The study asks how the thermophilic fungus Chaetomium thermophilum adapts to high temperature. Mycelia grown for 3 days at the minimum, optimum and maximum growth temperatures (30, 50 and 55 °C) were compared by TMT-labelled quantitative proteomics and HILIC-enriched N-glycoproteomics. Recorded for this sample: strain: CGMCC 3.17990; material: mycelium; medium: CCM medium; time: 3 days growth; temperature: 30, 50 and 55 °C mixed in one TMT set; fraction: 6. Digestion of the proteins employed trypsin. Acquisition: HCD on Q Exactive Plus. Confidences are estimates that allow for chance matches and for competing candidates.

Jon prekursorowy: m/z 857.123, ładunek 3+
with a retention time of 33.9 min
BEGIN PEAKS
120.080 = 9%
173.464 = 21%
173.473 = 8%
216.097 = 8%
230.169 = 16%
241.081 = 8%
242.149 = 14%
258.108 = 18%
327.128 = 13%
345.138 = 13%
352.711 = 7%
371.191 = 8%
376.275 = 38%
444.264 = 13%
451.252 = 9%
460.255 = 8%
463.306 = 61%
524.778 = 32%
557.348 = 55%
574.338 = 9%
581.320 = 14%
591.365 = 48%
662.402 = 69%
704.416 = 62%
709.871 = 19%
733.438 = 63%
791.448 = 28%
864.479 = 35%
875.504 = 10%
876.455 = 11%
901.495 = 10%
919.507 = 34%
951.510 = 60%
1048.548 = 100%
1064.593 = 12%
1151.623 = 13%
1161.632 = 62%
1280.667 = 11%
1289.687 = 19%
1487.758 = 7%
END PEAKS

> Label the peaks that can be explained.
b(7) 1048.548; y(4) 662.402; y(5) 733.438; b(8) 1161.632; b(4) 704.416; y(2) 463.306; y(7) 951.510; b(3) 557.348; y(3) 591.365; y(1) 376.275; y(6) 864.479; b(6) 919.507; b(5) 791.448; b(9) 1289.687; internal QE 258.108; cleaved tag 230.169; internal LQ 242.149; internal SQE-H2O 327.128; y(9) 1151.623; internal SQE 345.138; b(2) 444.264; y(8) 1064.593; y(10) 1280.667; b(6)-H2O 901.495; y(3)-NH3 574.338; imm F 120.080; internal QEL 371.191; internal SQ 216.097; b(11)-H2O 1487.758

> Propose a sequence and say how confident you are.
[TMT6plex]-DVIFSQELQESLSMAAQSK[TMT6plex] (99%)